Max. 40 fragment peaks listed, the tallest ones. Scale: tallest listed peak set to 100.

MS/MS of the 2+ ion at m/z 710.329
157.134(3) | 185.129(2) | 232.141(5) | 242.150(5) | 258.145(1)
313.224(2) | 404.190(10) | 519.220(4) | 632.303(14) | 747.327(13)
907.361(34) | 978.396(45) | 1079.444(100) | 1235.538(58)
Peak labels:
mz,ion
1079.444,y10
1235.538,y12
978.396,y9
907.361,y8
632.303,y6
747.327,y7
404.190,y4
232.141,y2
242.150,b3
519.220,y5
157.134,a2
185.129,b2
258.145,GVT internal
Candidate: AIGVTAC(+57.02)DIDGDGR - very high, 99%
Modified residues: carbamidomethylation on C7 | Elemental formula: C56H94N18O23S | Intensity explained: 99% | Bond coverage: 10 of 13 | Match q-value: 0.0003 | Species: Homo sapiens | Neutral mass: 1418.643 Da

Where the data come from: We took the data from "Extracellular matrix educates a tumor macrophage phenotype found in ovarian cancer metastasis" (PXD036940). The sample comes from Homo sapiens. The sample: clinical group: ovarian cancer metastasis; extract: ECM enrichment, urea solubilization, trypsin digest. The peptides result from digestion with trypsin. Spectra from Q Exactive.